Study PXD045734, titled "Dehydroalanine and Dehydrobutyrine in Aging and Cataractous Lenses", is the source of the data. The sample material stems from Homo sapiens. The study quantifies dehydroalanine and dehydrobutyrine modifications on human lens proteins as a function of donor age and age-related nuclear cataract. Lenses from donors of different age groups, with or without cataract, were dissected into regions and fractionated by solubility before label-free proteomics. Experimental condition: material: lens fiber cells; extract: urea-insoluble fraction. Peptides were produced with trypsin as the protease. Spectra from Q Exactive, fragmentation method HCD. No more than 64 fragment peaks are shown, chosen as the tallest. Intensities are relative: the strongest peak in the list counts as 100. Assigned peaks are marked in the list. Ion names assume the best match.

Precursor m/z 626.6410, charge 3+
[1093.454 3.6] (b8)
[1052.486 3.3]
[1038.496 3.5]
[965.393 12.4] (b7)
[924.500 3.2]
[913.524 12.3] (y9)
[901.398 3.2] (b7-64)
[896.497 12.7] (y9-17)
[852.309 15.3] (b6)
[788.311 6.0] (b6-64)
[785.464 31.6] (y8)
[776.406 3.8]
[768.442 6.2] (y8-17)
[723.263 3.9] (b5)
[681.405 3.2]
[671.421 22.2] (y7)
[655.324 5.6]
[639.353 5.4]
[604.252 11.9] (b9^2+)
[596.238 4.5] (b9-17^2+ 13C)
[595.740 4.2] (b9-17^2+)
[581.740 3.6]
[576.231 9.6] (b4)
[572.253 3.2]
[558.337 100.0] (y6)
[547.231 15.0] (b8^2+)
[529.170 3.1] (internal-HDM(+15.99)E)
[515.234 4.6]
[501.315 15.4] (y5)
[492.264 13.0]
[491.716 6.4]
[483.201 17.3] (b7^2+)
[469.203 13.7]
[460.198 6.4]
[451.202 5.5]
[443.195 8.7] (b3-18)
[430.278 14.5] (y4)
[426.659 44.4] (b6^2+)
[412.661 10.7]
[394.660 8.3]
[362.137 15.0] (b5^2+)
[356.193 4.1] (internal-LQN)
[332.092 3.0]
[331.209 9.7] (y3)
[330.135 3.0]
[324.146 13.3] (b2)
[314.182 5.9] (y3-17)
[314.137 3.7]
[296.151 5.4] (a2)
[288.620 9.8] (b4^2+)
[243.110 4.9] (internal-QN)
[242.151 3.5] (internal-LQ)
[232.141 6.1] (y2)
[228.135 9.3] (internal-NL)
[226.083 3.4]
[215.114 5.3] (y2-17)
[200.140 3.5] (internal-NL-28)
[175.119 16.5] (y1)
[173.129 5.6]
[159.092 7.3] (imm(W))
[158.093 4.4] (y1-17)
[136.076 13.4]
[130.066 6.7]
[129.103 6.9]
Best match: HWHDM(+15.99)ELQNLGAVVGR - 99%
Monoisotopic mass: 1876.9003 Da